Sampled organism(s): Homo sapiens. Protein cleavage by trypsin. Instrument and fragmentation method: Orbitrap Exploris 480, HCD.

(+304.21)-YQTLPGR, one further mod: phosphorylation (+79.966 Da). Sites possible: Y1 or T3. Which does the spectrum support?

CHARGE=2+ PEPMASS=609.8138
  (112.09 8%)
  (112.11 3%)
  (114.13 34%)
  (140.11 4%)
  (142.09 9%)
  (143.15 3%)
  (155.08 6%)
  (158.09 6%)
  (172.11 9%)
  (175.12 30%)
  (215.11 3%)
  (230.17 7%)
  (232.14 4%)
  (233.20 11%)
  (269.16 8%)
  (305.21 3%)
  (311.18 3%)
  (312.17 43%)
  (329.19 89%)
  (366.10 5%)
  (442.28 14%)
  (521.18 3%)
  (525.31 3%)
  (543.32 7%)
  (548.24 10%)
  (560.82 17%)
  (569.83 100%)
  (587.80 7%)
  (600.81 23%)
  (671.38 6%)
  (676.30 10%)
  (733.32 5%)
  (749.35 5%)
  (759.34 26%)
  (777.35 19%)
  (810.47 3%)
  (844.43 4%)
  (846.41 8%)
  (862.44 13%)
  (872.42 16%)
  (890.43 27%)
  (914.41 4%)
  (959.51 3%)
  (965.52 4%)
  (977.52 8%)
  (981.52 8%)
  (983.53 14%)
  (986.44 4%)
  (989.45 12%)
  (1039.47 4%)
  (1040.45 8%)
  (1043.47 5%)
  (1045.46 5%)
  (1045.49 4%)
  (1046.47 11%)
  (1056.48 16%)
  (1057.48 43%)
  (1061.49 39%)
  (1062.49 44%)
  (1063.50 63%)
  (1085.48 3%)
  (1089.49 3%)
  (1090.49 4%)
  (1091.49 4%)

The modified residue is Y1: (+304.21)-Y(+79.97)QTLPGR. y5 at 543.32, b1 at 548.24 and b2 at 676.30: consistent with Y1, not with T3.

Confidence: 0.99
Identified fragments:
- R-NH3 immonium, 112.09
- y1-NH3, 158.09
- y1, 175.12
- y2-NH3, 215.11
- y2, 232.14
- intact tag, 305.21
- y3-H2O, 311.18
- y3-NH3, 312.17
- y3, 329.19
- y4, 442.28
- y5-H2O, 525.31
- y5, 543.32
- b1, 548.24
- p-H3PO4 2+, 560.82
- p-H2O 2+, 600.81
- y6, 671.38
- b2, 676.30
- a3, 749.35
- b3-H2O, 759.34
- b3, 777.35
- a4, 862.44
- b4-H2O, 872.42
- b4, 890.43